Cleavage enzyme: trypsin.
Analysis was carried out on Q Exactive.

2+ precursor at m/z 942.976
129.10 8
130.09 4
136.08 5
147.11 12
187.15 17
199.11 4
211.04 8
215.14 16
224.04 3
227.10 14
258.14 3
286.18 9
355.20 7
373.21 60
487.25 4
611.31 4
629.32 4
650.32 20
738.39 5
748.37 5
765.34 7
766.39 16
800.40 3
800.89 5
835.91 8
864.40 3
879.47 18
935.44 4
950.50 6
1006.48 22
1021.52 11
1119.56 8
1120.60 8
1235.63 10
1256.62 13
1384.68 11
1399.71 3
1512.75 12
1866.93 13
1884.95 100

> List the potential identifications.
- TLASQGAHIAAVDYNPEK	99%

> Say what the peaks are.
147.11 y1, 487.25 y4, 650.32 y5, 765.34 y6, 864.40 y7, 935.44 y8, 1006.48 y9, 1119.56 y10, 1256.62 y11, 1384.68 y13, 800.40 y15++, 835.91 y16++, 215.14 b2, 286.18 b3, 373.21 b4, 629.32 b7, 766.39 b8, 879.47 b9, 950.50 b10, 1021.52 b11, 1120.60 b12, 1235.63 b13, 1512.75 b15, 129.10 y1-H2O, 130.09 y1-NH3, 258.14 y2-H2O, 355.20 b4-H2O, 611.31 b7-H2O, 748.37 b8-H2O, 187.15 a2, 738.39 a8, 1884.95 precursor, 199.11 PE-CO internal, 227.10 PE internal, 136.08 imm. Y